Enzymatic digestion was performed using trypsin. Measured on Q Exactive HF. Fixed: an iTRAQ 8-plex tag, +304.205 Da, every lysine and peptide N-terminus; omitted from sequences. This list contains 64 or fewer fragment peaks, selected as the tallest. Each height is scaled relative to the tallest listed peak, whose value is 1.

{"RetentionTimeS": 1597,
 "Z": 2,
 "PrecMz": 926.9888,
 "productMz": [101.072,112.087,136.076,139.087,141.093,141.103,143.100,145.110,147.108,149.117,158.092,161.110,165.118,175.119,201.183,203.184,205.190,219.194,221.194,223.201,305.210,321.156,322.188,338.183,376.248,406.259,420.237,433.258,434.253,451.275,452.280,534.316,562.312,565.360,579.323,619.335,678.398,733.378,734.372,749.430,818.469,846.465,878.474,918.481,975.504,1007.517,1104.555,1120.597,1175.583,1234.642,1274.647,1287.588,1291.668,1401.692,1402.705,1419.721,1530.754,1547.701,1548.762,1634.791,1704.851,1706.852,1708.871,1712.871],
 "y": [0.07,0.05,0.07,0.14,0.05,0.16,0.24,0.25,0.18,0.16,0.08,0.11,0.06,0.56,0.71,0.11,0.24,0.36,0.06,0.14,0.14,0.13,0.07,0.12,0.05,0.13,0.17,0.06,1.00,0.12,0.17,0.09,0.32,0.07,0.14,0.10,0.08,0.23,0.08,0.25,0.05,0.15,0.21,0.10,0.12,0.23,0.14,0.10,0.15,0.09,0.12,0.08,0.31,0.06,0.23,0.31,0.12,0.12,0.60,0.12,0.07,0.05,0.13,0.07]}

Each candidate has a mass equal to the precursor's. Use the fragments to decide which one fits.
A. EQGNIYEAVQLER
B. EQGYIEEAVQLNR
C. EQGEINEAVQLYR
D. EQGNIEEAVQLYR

Answer D: EQGNIEEAVQLYR. Count of matched b and y ions: 11 for A, 7 for B, 18 for C and 21 for D.

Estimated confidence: firm, 99%
Matched peaks:
immonium Q: 101.072
immonium R-NH3: 112.087
immonium Y: 136.076
y1-NH3: 158.092
y1: 175.119
whole tag: 305.210
y2-NH3: 321.156
y2: 338.183
a1: 406.259
y3-H2O: 433.258
b1: 434.253
a2: 534.316
b2: 562.312
y4: 579.323
b3: 619.335
y5: 678.398
b4: 733.378
y6: 749.430
a5: 818.469
b5: 846.465
y7: 878.474
precursor-NH3^2: 918.481
b6: 975.504
y8: 1007.517
b7: 1104.555
y9: 1120.597
b8: 1175.583
y10: 1234.642
b9: 1274.647
y11: 1291.668
y12-H2O: 1401.692
b10: 1402.705
y12: 1419.721